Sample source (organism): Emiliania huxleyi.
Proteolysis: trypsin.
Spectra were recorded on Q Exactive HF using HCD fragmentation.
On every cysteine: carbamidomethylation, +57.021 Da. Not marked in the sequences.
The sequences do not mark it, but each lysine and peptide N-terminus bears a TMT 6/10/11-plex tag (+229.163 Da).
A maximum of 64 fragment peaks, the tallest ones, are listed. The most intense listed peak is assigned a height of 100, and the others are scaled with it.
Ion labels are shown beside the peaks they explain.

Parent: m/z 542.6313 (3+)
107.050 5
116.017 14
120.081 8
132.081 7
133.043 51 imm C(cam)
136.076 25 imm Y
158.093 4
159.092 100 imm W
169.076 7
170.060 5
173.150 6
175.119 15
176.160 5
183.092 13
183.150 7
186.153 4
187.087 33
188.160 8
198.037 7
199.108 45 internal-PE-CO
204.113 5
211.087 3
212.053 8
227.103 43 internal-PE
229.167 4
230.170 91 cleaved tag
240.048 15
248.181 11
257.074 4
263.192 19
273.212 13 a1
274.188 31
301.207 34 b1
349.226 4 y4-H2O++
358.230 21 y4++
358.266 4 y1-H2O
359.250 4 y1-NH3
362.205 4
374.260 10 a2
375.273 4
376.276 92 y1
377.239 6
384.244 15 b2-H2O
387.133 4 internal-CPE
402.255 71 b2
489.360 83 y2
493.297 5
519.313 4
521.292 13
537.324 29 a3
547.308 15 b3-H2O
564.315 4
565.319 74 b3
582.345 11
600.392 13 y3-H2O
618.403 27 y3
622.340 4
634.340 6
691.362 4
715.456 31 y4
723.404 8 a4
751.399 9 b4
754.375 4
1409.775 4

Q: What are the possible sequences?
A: ATYWCPELK
Confidence: 99%

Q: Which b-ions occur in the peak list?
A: b1, b2, b3 and b4.

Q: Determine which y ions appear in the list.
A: y1, y2, y3 and y4.

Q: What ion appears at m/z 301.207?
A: The peak at m/z 301.207 is the ion b1, which here means the first residue (A), charge 1+.

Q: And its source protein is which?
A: ferredoxin--NADP(+) reductase (EMIHUDRAFT_361737, R1FYC1), residues 178 to 186; the same sequence is also encoded elsewhere (other genes: 6).